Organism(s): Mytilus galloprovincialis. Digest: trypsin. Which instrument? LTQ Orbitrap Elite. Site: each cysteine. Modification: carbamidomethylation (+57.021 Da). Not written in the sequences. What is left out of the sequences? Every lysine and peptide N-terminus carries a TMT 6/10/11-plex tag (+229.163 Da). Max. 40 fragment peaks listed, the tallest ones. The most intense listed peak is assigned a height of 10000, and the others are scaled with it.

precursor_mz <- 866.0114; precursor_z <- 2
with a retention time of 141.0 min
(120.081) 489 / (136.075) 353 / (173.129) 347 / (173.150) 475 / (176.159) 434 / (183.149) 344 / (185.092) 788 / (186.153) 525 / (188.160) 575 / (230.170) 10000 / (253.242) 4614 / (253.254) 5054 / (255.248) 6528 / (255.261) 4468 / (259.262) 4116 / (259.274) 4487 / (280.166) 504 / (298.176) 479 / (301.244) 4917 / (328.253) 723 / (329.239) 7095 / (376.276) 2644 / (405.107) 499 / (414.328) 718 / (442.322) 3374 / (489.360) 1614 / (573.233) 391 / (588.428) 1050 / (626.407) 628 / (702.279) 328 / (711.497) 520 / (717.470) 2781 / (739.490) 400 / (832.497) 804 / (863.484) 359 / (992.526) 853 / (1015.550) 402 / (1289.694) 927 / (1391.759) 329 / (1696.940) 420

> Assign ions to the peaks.
376.276: y1 +K; 489.360: y2 +L; 588.428: y3 +V; 717.470: y4 +E; 832.497: y5 +N[+0.9840]; 992.526: y6 +C; 1289.694: y9 +PSI; 329.239: b1 +V; 442.322: b2 +L; 626.407: b4 +PS; 739.490: b5 +I; 301.244: a1; 414.328: a2; 711.497: a5; 280.166: LPS-H2O internal; 298.176: LPS internal; 405.107: CN[+0.9840]E internal; 573.233: PSICN[+0.9840] internal; 702.279: PSICN[+0.9840]E internal; 230.170: whole tag

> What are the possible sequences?
1) VLPSICN[+0.9840]EVLK (99%)

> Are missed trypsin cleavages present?
None present.

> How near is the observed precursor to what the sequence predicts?
Taking 866.0100 as the calculated m/z, the error equals +1.7 ppm.